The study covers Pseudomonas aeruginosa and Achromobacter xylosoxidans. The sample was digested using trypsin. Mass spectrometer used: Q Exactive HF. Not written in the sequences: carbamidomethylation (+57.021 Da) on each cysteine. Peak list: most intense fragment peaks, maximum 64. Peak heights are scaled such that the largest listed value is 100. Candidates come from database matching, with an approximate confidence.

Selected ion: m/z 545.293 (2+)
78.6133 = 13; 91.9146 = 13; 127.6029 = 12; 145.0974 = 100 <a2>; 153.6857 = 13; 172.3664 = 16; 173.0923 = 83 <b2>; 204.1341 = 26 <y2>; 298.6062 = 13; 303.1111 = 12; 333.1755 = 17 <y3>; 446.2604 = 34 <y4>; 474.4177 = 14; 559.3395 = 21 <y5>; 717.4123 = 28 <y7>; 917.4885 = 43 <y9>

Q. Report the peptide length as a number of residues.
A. 11 residues long.

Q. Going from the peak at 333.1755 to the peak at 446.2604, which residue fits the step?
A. The gap equals 113.0849 and corresponds to leucine or isoleucine (L/I), which has a residue mass of 113.0841.

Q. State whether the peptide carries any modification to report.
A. No, nothing to report.

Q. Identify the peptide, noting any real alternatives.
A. TAAESAILEGK (secure)